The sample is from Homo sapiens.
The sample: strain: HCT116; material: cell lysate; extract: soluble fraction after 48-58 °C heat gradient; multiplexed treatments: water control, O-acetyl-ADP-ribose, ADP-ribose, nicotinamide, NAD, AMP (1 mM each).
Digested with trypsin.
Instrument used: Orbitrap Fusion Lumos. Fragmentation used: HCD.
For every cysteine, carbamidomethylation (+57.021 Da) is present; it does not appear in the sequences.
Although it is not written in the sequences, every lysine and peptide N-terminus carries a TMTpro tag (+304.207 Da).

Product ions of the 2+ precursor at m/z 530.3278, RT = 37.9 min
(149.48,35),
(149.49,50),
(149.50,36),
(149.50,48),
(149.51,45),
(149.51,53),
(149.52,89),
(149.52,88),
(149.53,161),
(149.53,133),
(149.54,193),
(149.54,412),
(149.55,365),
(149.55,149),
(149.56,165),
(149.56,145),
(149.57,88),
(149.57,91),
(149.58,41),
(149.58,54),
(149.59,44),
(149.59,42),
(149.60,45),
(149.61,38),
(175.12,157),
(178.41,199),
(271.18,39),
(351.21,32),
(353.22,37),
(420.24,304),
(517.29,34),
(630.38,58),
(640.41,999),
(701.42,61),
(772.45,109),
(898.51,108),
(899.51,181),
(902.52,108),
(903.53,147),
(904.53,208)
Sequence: DPLAALR - almost certain, 98%
PTMs: only the fixed ones
Formula: C41[13C]7H83N11[15N]2O13
Theoretical neutral mass: 1058.6409 Da
Precursor error: +0.2 ppm
Share of listed intensity explained: 33%
Backbone bonds with an ion: 6 of 6
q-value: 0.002
Source protein: E3 ubiquitin-protein ligase UBR4 (UBR4, Q5T4S7)
Residues: 437-443
Organism: Homo sapiens
Precursor neutral mass: 1058.641 Da
Residues the ladder does not order: none
Ion assignments: y1 175.12 | y2-NH3 271.18 | PLAA internal 353.22 | b1 420.24 | b2 517.29 | b3 630.38 | y6 640.41 | b4 701.42 | b5 772.45